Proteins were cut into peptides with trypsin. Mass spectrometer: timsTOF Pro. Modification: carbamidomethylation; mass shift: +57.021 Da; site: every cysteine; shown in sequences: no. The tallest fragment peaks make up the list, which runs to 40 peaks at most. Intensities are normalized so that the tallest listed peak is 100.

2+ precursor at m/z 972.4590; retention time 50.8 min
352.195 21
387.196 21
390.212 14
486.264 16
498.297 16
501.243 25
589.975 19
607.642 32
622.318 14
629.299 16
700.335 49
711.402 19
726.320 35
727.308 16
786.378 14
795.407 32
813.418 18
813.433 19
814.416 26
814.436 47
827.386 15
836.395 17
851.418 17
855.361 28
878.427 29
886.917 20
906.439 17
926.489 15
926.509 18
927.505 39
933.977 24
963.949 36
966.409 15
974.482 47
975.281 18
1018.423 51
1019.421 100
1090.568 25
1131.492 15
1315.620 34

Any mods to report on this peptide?
Negative.

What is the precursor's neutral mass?
M = (m/z − 1.00728) × 2 = 1942.903 Da.

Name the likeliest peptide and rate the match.
LCVQGAALLYEYCQQK - 99%

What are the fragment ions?
b4 at 501.243; b6 at 629.299; b7 at 700.335; y5 at 726.320; y13^2 at 786.378; b8-18 at 795.407; b8 at 813.433; y14-17^2 at 827.386; y6 at 855.361; b9 at 926.509; parent-17^2 at 963.949; y7 at 1018.423; y8 at 1131.492; y10 at 1315.620